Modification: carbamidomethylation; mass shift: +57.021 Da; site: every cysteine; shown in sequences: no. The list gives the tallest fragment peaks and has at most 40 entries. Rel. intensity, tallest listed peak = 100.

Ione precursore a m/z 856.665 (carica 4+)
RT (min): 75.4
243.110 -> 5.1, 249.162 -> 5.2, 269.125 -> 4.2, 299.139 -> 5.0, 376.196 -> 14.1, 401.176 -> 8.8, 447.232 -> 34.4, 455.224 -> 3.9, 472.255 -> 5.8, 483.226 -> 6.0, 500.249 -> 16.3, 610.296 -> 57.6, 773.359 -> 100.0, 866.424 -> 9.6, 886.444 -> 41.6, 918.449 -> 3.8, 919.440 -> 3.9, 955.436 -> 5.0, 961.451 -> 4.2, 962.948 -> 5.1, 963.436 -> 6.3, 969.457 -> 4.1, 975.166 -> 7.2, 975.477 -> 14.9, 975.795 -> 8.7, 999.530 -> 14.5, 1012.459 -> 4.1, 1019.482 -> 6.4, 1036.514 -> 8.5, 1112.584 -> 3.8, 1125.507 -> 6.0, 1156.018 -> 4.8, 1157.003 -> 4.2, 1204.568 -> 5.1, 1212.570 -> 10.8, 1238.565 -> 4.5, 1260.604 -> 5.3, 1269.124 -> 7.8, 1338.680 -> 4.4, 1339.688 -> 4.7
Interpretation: ASLAGSDGGSARSSGISLGYDQRHGPGPGPPSGGSAR
Certainty: 0.30
Also possible: something unlisted (confidence 0.70)
Measured neutral mass: 3422.631 Da
Fragment assignments: y5 (447.232); b21^2 (955.436); b22^2 (1019.482); y12 (1036.514); b14 (1204.568); y14-H2O (1212.570)

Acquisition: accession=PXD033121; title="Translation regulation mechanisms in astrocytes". Derived from Mus musculus. The proteins were cleaved with trypsin. The measurements used Q Exactive HF as the mass spectrometer and HCD for fragmentation.